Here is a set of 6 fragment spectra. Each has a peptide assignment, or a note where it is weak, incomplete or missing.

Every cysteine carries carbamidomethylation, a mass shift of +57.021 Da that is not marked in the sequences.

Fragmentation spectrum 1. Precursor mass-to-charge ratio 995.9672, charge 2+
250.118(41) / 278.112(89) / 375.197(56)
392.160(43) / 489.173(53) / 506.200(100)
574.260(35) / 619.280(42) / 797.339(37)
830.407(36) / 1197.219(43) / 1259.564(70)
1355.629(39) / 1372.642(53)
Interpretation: NYNNILSNNNNNNINNK
Reliability: 90%
Molecular formula: C80H127N29O31
Theoretical neutral mass: 1989.9253 Da
Mass error: -2.7 ppm
Residues the ladder does not order: N1-Y2, S7-N10, N11-I14, N15-K17
Marked peaks:
mz,ion
375.197,y3
830.407,y7
1259.564,y11
1372.642,y12
278.112,b2
506.200,b4
619.280,b5
1355.629,y12-NH3
489.173,b4-NH3
250.118,a2

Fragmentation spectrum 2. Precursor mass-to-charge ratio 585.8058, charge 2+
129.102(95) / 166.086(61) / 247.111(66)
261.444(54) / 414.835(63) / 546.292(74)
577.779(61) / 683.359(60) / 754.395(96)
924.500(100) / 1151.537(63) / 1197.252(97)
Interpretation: VM[+15.9949]VAAHGNSLR
Reliability: 90%
Molecular formula: C48H83N17O15S
Theoretical neutral mass: 1169.5975 Da
Mass error: -0.4 ppm
Residues the ladder does not order: V1-M2, V3-A4, H6-R11
Marked peaks:
mz,ion
683.359,y6
754.395,y7
924.500,y9
247.111,b2

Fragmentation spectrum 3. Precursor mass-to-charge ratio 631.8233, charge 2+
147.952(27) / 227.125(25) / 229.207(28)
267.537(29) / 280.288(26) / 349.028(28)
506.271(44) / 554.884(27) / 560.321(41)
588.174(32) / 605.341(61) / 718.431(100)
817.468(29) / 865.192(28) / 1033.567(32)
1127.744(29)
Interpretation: DNDTVIVMVTR
Reliability: 90%
Molecular formula: C52H91N15O19S
Theoretical neutral mass: 1261.6336 Da
Mass error: -1.3 ppm
Residues the ladder does not order: D1-N2, D3-V5, M8-R11
Marked peaks:
mz,ion
506.271,y4
605.341,y5
718.431,y6
1033.567,y9

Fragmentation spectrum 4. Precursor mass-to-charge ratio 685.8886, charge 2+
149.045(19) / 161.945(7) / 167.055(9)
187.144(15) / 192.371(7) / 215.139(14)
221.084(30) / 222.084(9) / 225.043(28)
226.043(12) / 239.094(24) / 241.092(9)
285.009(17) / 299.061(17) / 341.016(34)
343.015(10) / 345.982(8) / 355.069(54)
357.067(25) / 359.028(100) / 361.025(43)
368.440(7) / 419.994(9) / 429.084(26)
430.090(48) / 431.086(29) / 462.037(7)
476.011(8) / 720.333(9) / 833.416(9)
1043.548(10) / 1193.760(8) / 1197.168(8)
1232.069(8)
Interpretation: TIIPLISQCTPK
Reliability: 80%
Marked peaks:
mz,ion
720.333,y6
833.416,y7
1043.548,y9
215.139,b2
187.144,a2

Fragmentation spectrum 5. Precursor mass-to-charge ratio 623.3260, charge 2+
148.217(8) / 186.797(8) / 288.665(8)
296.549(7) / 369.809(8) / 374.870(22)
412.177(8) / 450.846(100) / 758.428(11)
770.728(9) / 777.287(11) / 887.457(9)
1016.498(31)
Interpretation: TKEEINELNR
Reliability: 90%
Molecular formula: C51H88N16O20
Theoretical neutral mass: 1244.6361 Da
Mass error: +1.1 ppm
Residues the ladder does not order: T1-K2, I5-R10
Marked peaks:
mz,ion
758.428,y6
887.457,y7
1016.498,y8

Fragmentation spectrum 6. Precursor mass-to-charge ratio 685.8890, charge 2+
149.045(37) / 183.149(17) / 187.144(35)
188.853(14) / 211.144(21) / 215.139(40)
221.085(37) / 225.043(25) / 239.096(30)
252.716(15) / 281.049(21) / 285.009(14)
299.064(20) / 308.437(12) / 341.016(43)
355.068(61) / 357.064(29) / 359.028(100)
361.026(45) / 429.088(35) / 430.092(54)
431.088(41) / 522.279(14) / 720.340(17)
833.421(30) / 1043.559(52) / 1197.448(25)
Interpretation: TIIPLISQCTPK
Reliability: 85%
Molecular formula: C61H107N15O18S
Theoretical neutral mass: 1369.7639 Da
Mass error: -0.3 ppm
Residues the ladder does not order: T1-I2, P4-L5, S7-K12
Marked peaks:
mz,ion
720.340,y6
833.421,y7
1043.559,y9
522.279,y9++
215.139,b2
187.144,a2

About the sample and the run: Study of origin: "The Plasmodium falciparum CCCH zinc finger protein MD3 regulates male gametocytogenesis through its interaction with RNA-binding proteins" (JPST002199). The study asks how the CCCH zinc finger protein MD3 controls male gametocyte development in Plasmodium falciparum. Proximity labelling (BioID) of MD3 in gametocytes, followed by mass spectrometry of the biotinylated proteins, was used to map its interaction network. BioID proximity labelling in gametocytes, streptavidin enrichment of biotinylated proteins, then LC-MS/MS proteomics. The digesting enzyme was trypsin. Precursors were fragmented using HCD.